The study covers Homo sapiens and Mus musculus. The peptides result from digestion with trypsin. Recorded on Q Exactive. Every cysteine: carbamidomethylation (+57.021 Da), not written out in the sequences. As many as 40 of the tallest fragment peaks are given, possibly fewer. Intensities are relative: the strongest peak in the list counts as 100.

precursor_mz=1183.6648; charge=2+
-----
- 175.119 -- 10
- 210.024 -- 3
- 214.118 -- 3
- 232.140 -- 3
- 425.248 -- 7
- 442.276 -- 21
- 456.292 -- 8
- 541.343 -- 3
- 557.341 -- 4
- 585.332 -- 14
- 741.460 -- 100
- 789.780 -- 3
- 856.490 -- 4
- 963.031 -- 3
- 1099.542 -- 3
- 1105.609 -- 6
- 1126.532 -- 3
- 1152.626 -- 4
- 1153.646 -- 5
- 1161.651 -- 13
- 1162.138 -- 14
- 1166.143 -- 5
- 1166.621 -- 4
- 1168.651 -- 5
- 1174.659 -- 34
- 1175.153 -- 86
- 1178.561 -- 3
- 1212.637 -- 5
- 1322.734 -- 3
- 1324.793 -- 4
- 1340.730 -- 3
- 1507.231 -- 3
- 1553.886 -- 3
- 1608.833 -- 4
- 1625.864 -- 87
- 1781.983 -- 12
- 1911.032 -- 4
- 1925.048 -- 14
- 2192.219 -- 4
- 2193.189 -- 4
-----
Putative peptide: ISVREPMQTGIKAVDSLVPIGR [high]
Calculated monoisotopic mass: 2365.3152 Da | Precursor mass error: -0.0 ppm | Share of listed intensity explained: 84% | Bonds covered: 12 of 21 | Measured neutral mass: 2365.315 Da | Residues whose order the peaks leave open: I1-R4, P6-M7, Q8-T9, G10-I11, A13-V14, S16-L17, P19-I20
Interpreted peaks:
y_1 175.119
y_2 232.140
y_4-NH3 425.248
y_4 442.276
b_4 456.292
y_5 541.343
a_5 557.341
b_5 585.332
y_7 741.460
y_8 856.490
b_18++ 963.031
precursor-H2O++ 1174.659
precursor-NH3++ 1175.153
b_11 1212.637
b_12-H2O 1322.734
y_13 1324.793
b_12 1340.730
y_15 1553.886
b_15-NH3 1608.833
b_15 1625.864
y_17 1781.983
y_18 1911.032
b_18 1925.048
b_21 2192.219